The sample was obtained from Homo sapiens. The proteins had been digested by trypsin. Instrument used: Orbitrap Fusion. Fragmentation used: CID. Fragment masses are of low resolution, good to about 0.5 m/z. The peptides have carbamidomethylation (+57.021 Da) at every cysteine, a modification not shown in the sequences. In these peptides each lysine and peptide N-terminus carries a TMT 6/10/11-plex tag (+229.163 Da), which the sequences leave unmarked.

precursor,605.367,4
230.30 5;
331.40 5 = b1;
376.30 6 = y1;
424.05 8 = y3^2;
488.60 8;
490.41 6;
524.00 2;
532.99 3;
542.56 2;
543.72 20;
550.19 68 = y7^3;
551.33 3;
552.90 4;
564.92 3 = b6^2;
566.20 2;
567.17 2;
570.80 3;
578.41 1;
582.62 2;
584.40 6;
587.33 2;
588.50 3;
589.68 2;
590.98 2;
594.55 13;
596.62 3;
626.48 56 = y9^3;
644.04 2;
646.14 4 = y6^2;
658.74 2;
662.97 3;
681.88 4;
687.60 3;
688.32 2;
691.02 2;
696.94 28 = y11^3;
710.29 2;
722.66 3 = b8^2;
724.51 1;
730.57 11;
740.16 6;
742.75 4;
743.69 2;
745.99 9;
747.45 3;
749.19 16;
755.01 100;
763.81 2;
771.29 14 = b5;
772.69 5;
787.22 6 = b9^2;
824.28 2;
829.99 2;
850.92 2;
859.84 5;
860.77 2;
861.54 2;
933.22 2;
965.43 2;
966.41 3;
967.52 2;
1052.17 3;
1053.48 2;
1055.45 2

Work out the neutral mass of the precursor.
That works out to 2417.439 Da: (m/z − 1.00728) × 4.

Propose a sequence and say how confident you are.
1. TPDLDKWEEIKK | 0.99